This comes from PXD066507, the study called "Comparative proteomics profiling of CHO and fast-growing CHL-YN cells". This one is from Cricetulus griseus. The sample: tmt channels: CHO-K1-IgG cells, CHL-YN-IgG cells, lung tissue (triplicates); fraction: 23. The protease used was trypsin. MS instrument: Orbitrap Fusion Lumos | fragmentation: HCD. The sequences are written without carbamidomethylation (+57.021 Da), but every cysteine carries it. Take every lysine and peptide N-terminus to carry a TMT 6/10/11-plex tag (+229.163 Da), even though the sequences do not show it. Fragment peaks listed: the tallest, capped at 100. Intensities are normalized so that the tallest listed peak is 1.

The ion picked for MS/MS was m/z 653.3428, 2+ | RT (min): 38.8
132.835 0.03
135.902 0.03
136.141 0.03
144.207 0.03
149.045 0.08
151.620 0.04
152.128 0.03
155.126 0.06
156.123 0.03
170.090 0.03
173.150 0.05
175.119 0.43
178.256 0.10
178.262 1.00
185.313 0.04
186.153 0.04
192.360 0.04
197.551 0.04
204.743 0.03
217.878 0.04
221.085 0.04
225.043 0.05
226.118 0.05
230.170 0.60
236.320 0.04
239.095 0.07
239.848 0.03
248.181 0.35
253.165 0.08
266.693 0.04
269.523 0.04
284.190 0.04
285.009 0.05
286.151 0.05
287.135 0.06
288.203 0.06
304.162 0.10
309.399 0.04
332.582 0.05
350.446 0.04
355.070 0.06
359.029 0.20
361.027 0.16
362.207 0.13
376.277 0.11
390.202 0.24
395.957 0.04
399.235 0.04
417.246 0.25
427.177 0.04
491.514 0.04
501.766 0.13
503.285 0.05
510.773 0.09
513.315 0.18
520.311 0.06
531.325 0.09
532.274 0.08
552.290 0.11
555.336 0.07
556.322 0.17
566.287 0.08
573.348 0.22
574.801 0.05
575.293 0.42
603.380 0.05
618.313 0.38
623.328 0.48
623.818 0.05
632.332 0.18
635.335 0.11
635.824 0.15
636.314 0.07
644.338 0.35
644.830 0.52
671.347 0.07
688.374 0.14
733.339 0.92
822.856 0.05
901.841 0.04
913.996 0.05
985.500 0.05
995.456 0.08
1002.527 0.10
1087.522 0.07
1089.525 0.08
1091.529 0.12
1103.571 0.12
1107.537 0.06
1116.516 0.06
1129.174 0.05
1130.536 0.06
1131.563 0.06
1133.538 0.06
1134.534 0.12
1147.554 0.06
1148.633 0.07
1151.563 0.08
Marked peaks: 175.12 [y1 +R], 304.16 [y2 +E], 573.35 [y4 +LR], 688.37 [y5 +D], 390.20 [b1 +C], 503.29 [b2 +L], 618.31 [b3 +D], 733.34 [b4 +D], 1002.53 [b6 +LR], 501.77 [b6++], 1131.56 [b7 +E], 566.29 [b7++], 286.15 [y2-H2O], 287.14 [y2-NH3], 555.34 [y4-H2O], 556.32 [y4-NH3], 671.35 [y5-NH3], 985.50 [b6-NH3], 362.21 [a1], 1103.57 [a7], 644.34 [precursor-H2O++], 644.83 [precursor-NH3++], 399.24 [LRE internal], 230.17 [intact tag]
First choice: CLDDLRER
Estimated confidence: 95%
Monoisotopic mass: 1304.6710 Da | Precursor mass error: +0.1 ppm | Intensity explained: 42% | Cleavages seen: 6 of 7 | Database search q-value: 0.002 | Measured neutral mass: 1304.671 Da | Order taken from the database: L5-R6